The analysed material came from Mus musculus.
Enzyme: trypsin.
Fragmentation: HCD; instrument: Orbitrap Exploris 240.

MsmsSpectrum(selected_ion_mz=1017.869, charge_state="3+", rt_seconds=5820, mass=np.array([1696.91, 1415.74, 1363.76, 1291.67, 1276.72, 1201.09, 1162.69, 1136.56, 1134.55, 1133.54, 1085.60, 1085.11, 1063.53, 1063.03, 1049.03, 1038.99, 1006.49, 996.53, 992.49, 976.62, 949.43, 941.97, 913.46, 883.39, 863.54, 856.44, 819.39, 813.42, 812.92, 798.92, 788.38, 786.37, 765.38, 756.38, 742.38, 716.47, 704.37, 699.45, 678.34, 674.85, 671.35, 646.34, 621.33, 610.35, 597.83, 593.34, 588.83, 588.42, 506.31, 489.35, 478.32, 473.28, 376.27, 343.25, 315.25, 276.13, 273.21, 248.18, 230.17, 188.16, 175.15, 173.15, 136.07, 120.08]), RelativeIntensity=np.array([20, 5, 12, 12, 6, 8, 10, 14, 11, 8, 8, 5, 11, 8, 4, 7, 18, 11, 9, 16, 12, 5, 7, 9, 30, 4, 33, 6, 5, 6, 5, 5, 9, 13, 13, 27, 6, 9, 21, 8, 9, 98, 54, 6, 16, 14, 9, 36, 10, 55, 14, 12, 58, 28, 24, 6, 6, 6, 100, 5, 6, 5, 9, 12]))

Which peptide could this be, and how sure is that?
1) [TMT6plex]-IYDM[Oxidation]DK[TMT6plex]DGYISNGELFQVLK[TMT6plex] (prob. 0.99)

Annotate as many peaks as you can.
- y1, 376.27
- y2, 489.35
- y3, 588.42
- y4, 716.47
- y5, 863.54
- y6, 976.62
- y8, 1162.69
- y9, 1276.72
- y10, 1363.76
- y13, 1696.91
- y15^2, 1085.11
- b1, 343.25
- b2, 506.31
- b3, 621.33
- b5, 883.39
- b7^2, 678.34
- b9^2, 788.38
- y4-NH3, 699.45
- b4-CH4SO, 704.37
- b5-CH4SO, 819.39
- b7-CH4SO, 1291.67
- a1, 315.25
- a2, 478.32
- a3, 593.34
- precursor-CH4SO^3, 996.53
- internal-FQ, 276.13
- internal-DK[TMT6plex], 473.28
- immonium F, 120.08
- immonium Y, 136.07
- whole tag, 230.17
- y15^2 13C, 1085.60

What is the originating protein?
Calcineurin subunit B type 1 (Ppp3r1, Q63810), residues 98 to 117.

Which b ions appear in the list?
b1, b2, b3, b5, b7 and b9.

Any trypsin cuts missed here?
Yes: after K6 (1 in all).